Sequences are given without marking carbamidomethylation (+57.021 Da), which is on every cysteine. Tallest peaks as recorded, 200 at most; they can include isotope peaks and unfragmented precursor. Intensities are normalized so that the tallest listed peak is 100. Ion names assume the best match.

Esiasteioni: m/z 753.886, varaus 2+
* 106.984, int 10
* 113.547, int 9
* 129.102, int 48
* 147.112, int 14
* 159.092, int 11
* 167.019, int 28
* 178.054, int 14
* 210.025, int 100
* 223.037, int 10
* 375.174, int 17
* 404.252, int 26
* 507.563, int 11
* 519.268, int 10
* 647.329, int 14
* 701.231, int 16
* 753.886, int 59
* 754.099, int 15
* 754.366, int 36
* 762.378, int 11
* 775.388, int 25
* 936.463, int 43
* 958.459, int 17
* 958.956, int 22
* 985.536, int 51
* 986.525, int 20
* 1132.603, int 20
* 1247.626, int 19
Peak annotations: 129.102 [y1-H2O] | 147.112 [y1] | 375.174 [b3] | 404.252 [y4] | 519.268 [y5] | 647.329 [y7] | 753.886 [precursor^2] | 775.388 [y9] | 985.536 [y11] | 1132.603 [y12] | 1247.626 [y13]
Possible sequences:
1) KMDFPIGAAGN(deam)ASVK 0.98
Chemical formula: C66H107N17O21S
Intensity explained: 45%
Protein: Uncharacterized protein (C3747_29g1005c, A0A2V2X6F9)
Species: Trypanosoma cruzi
Precursor neutral mass: 1505.757 Da

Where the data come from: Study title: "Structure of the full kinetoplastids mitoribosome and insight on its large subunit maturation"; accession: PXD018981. Species listed for the study: Leishmania tarentolae and Trypanosoma cruzi cruzi. The digestion used trypsin. MS instrument: Q Exactive.